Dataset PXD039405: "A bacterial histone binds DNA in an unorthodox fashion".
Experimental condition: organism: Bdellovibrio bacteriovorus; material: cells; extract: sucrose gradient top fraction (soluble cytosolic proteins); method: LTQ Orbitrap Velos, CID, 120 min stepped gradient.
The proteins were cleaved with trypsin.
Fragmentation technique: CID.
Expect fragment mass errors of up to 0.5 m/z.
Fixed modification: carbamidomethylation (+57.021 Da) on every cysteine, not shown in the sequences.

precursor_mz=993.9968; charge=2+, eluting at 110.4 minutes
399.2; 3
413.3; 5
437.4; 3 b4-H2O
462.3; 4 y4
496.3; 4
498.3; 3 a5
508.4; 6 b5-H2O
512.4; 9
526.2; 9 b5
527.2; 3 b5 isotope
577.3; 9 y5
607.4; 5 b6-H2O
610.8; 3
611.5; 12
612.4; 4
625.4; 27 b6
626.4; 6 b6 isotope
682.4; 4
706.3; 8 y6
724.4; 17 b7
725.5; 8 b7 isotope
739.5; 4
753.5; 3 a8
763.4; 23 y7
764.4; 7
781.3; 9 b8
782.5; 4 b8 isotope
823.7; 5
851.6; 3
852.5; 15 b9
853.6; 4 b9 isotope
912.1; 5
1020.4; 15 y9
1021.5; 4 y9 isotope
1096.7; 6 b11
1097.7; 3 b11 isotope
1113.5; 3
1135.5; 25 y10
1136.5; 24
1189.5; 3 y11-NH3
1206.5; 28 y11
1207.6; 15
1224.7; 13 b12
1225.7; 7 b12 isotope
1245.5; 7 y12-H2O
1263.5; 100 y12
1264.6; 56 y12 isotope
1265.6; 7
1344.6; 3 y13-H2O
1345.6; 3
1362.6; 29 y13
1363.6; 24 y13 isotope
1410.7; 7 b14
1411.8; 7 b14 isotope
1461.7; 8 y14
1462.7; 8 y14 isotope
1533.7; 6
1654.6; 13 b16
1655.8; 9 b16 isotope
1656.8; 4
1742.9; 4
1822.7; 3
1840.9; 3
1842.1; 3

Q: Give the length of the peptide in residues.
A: Residue count: 19.

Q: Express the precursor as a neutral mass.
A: 1985.979 Da = 2 × (m/z − 1.00728).

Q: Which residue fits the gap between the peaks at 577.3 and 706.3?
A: The spacing of 129.0 matches glutamate (E), whose residue mass is 129.0.

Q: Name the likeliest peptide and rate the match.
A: EVIIAVVGADEQGEDESVK
Posterior probability: 99%

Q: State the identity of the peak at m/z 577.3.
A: m/z 577.3 is identified as y5, representing the last 5 residues (DESVK), charge 1+.

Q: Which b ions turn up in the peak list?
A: b5, b6, b7, b8, b9, b11, b12, b14 and b16.